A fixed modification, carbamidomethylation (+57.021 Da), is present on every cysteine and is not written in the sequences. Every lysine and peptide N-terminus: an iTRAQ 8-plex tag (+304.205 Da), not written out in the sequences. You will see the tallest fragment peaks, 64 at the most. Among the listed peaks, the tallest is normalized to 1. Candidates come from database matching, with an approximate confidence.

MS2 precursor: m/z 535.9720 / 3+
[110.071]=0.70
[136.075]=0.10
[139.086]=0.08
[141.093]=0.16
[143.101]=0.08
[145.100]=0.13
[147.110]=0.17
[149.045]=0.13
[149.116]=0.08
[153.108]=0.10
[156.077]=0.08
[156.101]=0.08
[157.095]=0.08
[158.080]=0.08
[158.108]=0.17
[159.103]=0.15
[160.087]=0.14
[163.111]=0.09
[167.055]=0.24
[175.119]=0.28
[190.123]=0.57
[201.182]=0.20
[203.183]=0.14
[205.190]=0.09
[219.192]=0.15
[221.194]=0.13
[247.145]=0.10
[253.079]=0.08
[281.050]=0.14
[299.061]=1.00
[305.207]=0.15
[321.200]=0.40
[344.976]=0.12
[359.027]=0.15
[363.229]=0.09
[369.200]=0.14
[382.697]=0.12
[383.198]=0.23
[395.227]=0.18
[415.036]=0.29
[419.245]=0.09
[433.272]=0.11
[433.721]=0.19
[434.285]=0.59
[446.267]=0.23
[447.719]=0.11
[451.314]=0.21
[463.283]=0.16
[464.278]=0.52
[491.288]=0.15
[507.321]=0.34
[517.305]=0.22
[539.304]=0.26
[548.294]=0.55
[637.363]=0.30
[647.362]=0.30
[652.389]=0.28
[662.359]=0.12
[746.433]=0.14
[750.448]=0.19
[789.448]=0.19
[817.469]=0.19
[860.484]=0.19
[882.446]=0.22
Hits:
  QDVVAHINHIR, high
Molecular formula: C63[13C]7H116N23[15N]O19; Calculated monoisotopic mass: 1604.9054 Da; Precursor error: -7.0 ppm; Cleavages seen: 8 of 10; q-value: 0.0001; From protein: Dipeptidase (C7M84_020850, A0A3R7P503); Position in protein: 357-367; Neutral mass: 1604.894 Da; Stretches of unproven order: N8-I10
Peak annotations: 110.07 -> imm H | 175.12 -> y1 | 395.23 -> y6(2+) | 433.27 -> b1 | 539.30 -> y4 | 548.29 -> b2 | 647.36 -> b3 | 652.39 -> y5 | 746.43 -> b4 | 789.45 -> y6 | 817.47 -> b5 | 860.48 -> y7

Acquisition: Organism: Penaeus vannamei. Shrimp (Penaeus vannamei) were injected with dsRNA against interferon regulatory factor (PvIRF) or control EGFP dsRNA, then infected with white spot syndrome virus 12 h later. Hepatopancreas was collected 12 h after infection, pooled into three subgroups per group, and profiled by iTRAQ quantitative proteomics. Proteolysis was carried out with trypsin. Measurements were performed with Q Exactive HF as the instrument.